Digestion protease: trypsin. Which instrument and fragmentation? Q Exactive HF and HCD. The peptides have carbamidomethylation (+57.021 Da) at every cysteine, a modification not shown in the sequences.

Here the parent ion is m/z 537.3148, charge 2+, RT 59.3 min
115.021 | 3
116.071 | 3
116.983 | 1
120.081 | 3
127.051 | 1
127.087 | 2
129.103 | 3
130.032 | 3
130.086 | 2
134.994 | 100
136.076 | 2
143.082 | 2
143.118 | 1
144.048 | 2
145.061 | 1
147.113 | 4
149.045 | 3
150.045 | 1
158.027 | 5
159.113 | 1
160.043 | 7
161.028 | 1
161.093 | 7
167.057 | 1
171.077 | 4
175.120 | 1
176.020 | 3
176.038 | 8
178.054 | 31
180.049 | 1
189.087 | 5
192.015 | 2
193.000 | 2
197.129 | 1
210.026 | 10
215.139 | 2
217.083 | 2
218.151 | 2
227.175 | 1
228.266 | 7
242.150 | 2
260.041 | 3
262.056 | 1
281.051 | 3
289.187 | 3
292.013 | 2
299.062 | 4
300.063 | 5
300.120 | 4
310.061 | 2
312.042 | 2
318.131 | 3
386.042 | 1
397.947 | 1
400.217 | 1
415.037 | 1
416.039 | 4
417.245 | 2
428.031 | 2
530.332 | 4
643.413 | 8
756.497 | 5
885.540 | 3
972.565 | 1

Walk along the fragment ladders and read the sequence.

Given a precursor m/z of 537.3148 and a charge of 2+, the neutral mass equals 1072.615 Da.

y ions: C-terminus first, starting mass water plus a proton (19.018):
y1 147.113: +128.095 = K
y2 218.151: +71.038 = A
y3 289.187: +71.036 = A
y4 417.245: +128.058 = Q
y5 530.332: +113.087 = L/I
y6 643.413: +113.081 = L/I
y7 756.497: +113.084 = L/I
y8 885.540: +129.043 = E
y9 972.565: +87.025 = S
Last y -> MH+ (whole peptide): 101.06 = T

b-ion series, N-terminus onward, starting at 1.007 (a proton):
b2 189.087: +188.080 = a gap consistent with G + M, or S + T
b3 318.131: +129.044 = E

The assignment is TSEILLQAAK, and calculation gives its mass as 1072.613 Da. The steps do not tell L from I, so the letters chosen there are not shown by the ladders.

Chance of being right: 99%
Fragment ions: 643.413 [y6] | 161.093 [a2] | 756.497 [y7] | 189.087 [b2] | 300.120 [b3-H2O] | 530.332 [y5] | 171.077 [b2-H2O] | 147.113 [y1] | 129.103 [y1-H2O] | 885.540 [y8] | 289.187 [y3] | 318.131 [b3] | 417.245 [y4] | 130.086 [y1-NH3] | 218.151 [y2] | 400.217 [y4-NH3] | 972.565 [y9]